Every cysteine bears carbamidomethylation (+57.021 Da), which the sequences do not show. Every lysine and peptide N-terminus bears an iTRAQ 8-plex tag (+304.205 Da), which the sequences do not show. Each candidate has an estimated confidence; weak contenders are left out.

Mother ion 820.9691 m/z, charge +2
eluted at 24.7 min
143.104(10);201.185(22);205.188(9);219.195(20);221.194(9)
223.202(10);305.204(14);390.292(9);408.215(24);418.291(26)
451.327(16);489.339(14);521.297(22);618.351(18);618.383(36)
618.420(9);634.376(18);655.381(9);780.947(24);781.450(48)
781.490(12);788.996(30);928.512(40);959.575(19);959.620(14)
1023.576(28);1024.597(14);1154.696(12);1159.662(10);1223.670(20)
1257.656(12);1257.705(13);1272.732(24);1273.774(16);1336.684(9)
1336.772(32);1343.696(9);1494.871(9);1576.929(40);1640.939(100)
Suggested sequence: LAEPSQM(ox)LK
Match confidence: 0.90
Modifications: oxidation on M7 | Chemical formula: C58[13C]14H125N17[15N]2O21S | Error: -11.7 ppm | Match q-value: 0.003 | Protein's organism: Felis catus | Residues the ladder does not order: P4-L8
What each peak is:
- y_1+, 451.327
- y_6+, 1023.576
- y_8+, 1223.670
- b_1+, 418.291
- b_2+, 489.339
- b_3+, 618.383

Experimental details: Sample organism: Felis catus. The sample: time: 7 days post-infection. The proteins had been digested by trypsin. Recorded on TripleTOF 5600.